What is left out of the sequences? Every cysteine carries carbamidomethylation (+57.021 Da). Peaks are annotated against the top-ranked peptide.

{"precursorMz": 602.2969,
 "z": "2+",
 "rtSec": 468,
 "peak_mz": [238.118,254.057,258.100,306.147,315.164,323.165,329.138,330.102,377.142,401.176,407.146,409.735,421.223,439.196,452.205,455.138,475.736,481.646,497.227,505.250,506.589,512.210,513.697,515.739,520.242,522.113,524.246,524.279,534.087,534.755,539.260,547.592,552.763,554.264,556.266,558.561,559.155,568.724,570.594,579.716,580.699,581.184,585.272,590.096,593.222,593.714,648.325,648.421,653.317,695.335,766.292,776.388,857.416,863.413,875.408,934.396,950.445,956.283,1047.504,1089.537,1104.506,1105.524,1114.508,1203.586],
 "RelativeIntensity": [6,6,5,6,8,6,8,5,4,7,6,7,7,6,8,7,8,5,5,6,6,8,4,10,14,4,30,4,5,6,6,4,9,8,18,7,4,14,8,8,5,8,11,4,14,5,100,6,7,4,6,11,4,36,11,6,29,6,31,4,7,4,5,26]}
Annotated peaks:
mz,ion
648.325,y6
776.388,y7
863.413,y8
950.445,y9
475.736,y9++
1047.504,y10
524.246,y10++
1104.506,y11
552.763,y11++
556.266,b6
653.317,b7
515.739,y10-NH3++
323.165,b4-H2O
1203.586,precursor
497.227,internal PSSQP
Candidate peptides:
- VGPSSQPSTSTR, very strong, 99%
Chemical formula: C48H82N16O20; Monoisotopic mass: 1202.5891 Da; Error: -8.2 ppm; Share of listed intensity explained: 51%; Bonds covered: 7 of 11; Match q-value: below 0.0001; Protein: E3 ubiquitin-protein ligase UHRF (UHRF2, F1MFX7); Taxon: Bos taurus; Residues the ladder does not order: S8-R12

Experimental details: Sample: Bos taurus. Peptides were generated by digestion with trypsin. Spectra from timsTOF Pro.